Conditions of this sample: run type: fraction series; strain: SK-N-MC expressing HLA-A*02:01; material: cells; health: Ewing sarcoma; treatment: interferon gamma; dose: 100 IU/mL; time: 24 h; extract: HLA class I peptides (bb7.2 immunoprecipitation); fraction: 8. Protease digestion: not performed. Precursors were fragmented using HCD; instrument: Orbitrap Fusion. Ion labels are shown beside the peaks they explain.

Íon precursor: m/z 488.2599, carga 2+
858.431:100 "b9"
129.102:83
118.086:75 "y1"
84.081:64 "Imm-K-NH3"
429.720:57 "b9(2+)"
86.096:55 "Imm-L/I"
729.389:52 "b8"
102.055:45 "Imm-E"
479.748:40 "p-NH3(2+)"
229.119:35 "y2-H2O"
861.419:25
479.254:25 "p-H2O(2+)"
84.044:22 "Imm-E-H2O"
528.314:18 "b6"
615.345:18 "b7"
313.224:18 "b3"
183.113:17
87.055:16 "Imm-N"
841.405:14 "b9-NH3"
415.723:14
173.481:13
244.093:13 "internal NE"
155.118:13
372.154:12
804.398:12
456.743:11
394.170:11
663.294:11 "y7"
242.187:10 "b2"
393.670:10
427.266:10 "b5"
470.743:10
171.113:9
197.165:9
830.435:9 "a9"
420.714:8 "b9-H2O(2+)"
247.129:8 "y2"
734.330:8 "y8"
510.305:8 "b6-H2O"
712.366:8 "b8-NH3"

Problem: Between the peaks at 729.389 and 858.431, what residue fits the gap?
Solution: The match is glutamate (E): gap 129.042, residue mass 129.043.

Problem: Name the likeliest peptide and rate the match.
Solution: KIAGGTSNEV, probability 0.99

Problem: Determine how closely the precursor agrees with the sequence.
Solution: The error is +2.0 ppm relative to the theoretical m/z of 488.2589.

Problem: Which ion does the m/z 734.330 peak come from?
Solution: For m/z 734.330, the assignment is y8: the last 8 residues (AGGTSNEV), charge 1+.

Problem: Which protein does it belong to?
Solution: Epithelial splicing regulatory protein 1 (ESRP1, Q6NXG1), residues 307 to 316.